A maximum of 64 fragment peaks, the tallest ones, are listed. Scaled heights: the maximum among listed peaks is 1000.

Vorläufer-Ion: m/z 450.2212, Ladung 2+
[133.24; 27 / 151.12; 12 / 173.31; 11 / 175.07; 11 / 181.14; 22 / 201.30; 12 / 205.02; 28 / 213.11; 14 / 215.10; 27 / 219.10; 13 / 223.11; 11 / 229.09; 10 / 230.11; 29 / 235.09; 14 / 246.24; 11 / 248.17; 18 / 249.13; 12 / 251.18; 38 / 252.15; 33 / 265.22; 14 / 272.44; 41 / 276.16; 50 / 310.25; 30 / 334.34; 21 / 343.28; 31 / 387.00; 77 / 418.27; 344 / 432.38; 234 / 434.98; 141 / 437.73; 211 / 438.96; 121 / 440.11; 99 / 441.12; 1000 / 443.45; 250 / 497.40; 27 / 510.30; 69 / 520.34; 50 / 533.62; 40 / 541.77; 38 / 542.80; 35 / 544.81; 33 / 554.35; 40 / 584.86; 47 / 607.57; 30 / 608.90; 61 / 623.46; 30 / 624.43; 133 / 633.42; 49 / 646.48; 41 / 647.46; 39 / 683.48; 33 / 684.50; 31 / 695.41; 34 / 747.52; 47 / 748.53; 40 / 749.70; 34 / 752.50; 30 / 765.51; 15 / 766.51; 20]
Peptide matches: {"M(ox)GANSLER(+6)": 0.80}
Fragment ions: 181.14 = y1, 205.02 = b2, 276.16 = b3, 310.25 = y2, 441.12 = precursor-H2O²⁺, 510.30 = y4, 624.43 = y5, 695.41 = y6, 752.50 = y7

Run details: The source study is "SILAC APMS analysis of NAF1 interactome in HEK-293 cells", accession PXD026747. This one is from Homo sapiens. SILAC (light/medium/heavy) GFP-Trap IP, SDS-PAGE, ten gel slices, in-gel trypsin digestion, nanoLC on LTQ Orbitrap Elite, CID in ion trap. Conditions of this sample: strain: Flp-In T-REx 293; material: cells; time: 3 h induction. Protease for the digest: trypsin. Spectra were acquired on LTQ Orbitrap Elite. MS2 resolution: low (0.5 m/z tolerance).